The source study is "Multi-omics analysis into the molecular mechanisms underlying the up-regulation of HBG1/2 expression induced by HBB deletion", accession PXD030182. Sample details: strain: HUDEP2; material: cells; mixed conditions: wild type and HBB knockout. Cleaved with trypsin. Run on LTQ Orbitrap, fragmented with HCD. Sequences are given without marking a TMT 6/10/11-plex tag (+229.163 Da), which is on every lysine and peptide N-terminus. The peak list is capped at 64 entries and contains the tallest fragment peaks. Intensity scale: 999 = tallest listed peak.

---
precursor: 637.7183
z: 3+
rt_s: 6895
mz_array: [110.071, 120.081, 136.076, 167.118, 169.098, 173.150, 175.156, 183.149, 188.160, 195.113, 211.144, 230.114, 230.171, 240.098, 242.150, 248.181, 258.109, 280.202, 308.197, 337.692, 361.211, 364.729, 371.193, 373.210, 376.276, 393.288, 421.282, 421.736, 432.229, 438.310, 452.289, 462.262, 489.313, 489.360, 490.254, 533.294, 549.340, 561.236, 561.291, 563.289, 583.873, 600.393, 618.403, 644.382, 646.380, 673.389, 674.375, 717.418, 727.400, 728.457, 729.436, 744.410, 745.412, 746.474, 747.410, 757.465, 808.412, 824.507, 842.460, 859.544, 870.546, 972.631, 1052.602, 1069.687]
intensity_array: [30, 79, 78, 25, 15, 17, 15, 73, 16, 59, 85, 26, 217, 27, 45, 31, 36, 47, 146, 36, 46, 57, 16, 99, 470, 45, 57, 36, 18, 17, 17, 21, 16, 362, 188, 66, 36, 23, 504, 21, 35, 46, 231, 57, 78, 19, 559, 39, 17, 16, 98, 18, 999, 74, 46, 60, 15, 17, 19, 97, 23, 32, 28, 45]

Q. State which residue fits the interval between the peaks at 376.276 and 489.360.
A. Observed difference: 113.084. Matching residue: leucine or isoleucine (L/I). Residue mass: 113.084.

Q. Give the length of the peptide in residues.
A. Length: 13 residues.

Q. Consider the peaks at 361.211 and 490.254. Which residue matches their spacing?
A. The spacing of 129.043 matches glutamate (E), whose residue mass is 129.043.

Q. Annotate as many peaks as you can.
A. 376.276: y1; 489.360: y2; 618.403: y3; 859.544: y5; 972.631: y6; 1069.687: y7; 583.873: y8^2; 361.211: b1; 490.254: b2; 561.291: b3; 674.375: b4; 745.412: b5; 842.460: b6; 1052.602: b8; 600.393: y3-H2O; 728.457: y4-H2O; 729.436: y4-NH3; 364.729: y4-H2O^2; 727.400: b5-H2O; 462.262: a2; 533.294: a3; 646.380: a4; 717.418: a5; 167.118: internal-PP-CO; 169.098: internal-AP; 183.149: internal-PL-CO; 195.113: internal-PP; 211.144: internal-PL; 230.114: internal-QE-CO; 240.098: internal-QE-H2O; 242.150: internal-LQ; 258.109: internal-QE; 308.197: internal-PPL; 371.193: internal-LQE; 421.282: internal-PPLL; 452.289: internal-PLLQ; 549.340: internal-PPLLQ; 230.171: whole tag

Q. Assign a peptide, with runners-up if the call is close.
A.
1) MEAIAPPLLQELK, probability 99%

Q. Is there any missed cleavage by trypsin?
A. No site was missed.

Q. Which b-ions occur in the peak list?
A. b1, b2, b3, b4, b5, b6 and b8.